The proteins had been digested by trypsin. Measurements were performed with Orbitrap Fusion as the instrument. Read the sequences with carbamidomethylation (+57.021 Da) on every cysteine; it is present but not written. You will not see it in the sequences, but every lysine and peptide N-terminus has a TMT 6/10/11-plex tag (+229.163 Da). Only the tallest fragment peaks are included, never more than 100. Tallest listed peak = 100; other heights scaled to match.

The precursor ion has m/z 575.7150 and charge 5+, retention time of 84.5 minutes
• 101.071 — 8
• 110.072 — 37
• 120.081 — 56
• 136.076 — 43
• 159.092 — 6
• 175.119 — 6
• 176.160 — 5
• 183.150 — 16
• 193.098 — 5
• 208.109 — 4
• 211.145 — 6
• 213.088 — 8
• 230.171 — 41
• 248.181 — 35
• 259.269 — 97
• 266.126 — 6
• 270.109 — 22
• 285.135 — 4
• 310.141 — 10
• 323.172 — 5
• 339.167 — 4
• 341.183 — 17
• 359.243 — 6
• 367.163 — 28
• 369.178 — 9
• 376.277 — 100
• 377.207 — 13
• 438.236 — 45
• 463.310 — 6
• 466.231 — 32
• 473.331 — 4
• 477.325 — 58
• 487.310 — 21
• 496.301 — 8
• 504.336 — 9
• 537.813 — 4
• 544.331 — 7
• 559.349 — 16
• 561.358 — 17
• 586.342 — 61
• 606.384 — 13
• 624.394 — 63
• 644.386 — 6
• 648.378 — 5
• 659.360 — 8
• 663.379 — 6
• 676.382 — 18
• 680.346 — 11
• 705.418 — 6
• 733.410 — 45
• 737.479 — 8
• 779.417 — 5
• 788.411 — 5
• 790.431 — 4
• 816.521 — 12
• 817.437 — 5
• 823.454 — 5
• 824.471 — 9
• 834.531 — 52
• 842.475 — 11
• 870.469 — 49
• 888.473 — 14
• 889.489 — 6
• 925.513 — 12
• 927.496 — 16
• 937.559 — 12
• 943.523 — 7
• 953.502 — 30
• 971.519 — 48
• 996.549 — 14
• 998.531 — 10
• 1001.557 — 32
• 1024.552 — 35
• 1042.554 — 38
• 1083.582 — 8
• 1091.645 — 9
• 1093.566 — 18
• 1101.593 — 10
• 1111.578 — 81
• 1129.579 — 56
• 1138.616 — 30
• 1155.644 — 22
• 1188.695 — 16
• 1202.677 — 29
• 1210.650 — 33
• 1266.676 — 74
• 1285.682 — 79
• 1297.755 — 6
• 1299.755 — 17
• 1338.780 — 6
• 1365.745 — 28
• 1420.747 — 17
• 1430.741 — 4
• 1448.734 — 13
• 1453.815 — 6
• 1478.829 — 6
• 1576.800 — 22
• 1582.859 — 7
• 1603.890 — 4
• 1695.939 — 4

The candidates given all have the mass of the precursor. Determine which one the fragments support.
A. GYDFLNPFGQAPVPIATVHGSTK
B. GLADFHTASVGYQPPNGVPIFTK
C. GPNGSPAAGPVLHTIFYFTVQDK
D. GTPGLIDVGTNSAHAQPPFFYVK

It is B, GLADFHTASVGYQPPNGVPIFTK. Matches among the b and y ions: 4 for A, 14 for B, 1 for C and 3 for D.

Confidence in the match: 99%
Marked peaks:
101.071 → Imm-Q
110.072 → Imm-H
120.081 → Imm-F
136.076 → Imm-Y
183.150 → int PI-CO
211.145 → int PI
230.171 → whole tag
285.135 → int FH
323.172 → int QPP
376.277 → y1
477.325 → y2
586.342 → b4
606.384 → y3-H2O
624.394 → y3
705.418 → a5
733.410 → b5
737.479 → y4
816.521 → y5-H2O
834.531 → y5
842.475 → a6
870.469 → b6
943.523 → y16-H2O 2+
953.502 → b7-H2O
971.519 → b7
1024.552 → b8-H2O
1042.554 → b8
1101.593 → a9
1111.578 → b9-H2O
1129.579 → b9
1210.650 → b10-H2O
1285.682 → b11
1420.747 → a12
1430.741 → b12-H2O
1448.734 → b12
1576.800 → b13